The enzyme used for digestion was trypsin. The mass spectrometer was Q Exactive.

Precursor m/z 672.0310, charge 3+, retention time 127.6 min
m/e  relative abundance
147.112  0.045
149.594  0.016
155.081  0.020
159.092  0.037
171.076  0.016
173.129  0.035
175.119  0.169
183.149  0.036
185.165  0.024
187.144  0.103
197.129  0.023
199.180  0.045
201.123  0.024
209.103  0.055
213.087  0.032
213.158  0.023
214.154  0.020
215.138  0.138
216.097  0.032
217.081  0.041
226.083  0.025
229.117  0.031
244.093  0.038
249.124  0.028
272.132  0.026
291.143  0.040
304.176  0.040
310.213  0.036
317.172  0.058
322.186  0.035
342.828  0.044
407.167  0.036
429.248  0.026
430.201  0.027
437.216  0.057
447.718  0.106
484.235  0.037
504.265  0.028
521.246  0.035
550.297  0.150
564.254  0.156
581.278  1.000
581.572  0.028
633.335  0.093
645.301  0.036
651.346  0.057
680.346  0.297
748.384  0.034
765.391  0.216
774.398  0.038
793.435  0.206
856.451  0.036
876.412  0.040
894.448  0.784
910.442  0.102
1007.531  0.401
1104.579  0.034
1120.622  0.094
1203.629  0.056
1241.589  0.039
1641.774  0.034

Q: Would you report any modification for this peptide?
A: No.

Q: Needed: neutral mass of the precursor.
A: 2013.071 Da. Working: subtract the proton mass 1.00728 from the m/z, then multiply by 3.

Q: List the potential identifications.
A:
#1 HALDLTNELLTLVPGHDR (99%)

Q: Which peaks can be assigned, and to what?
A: 155.081 is internal PG, 175.119 is y1, 185.165 is internal LV-CO, 187.144 is internal LT-CO, 197.129 is internal VP, 201.123 is internal LD-CO, 209.103 is b2, 213.158 is internal LV, 215.138 is internal LT, 216.097 is internal TN, 226.083 is internal NE-H2O, 229.117 is internal LD, 244.093 is internal NE, 272.132 is y2-H2O, 291.143 is y5 2+, 304.176 is b3-H2O, 310.213 is internal LVP, 317.172 is b6-H2O 2+, 322.186 is b3, 407.167 is internal PGHD, 437.216 is b4, 447.718 is b8 2+, 484.235 is y4, 504.265 is b9 2+, 550.297 is b5, 564.254 is y5-NH3, 581.278 is y5, 633.335 is b6-H2O, 651.346 is b6, 680.346 is y6, 765.391 is b7, 793.435 is y7, 876.412 is b8-H2O, 894.448 is b8, 1007.531 is b9, 1120.622 is b10, 1203.629 is b11-H2O

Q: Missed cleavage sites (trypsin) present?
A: No missed cleavages.

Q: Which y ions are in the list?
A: y1, y4, y5, y6 and y7.